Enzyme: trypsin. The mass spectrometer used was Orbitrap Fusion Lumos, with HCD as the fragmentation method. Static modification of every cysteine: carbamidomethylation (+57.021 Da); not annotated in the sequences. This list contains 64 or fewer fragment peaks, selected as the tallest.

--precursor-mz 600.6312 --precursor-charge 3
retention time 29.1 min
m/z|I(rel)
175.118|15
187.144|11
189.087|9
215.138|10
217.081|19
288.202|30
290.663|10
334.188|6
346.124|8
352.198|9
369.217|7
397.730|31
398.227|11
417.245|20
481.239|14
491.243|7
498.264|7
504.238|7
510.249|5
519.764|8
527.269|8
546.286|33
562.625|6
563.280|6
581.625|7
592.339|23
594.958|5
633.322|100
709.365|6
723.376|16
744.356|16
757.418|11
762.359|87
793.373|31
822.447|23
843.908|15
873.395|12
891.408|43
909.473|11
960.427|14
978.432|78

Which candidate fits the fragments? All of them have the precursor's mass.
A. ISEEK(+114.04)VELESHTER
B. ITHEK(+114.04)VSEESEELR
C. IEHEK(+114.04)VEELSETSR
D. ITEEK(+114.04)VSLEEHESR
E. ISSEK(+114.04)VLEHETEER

The peptide is ITHEK(+114.04)VSEESEELR (B). The b and y ions that match come to 2 for A, 17 for B, 2 for C, 4 for D and 2 for E.

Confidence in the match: very strong
Peak identities:
mz,ion
175.118,y1+
187.144,a2+
189.087,int SE-CO
215.138,b2+
217.081,int SE
288.202,y2+
334.188,b3-H2O+
346.124,int SEE
352.198,b3+
417.245,y3+
481.239,b4+
519.764,b8++
546.286,y4+
594.958,prec-NH3+++
633.322,y5+
723.376,b5+
744.356,y6-H2O+
762.359,y6+
793.373,y12++
822.447,b6+
843.908,y13++
873.395,y7-H2O+
891.408,y7+
909.473,b7+
960.427,y8-H2O+
978.432,y8+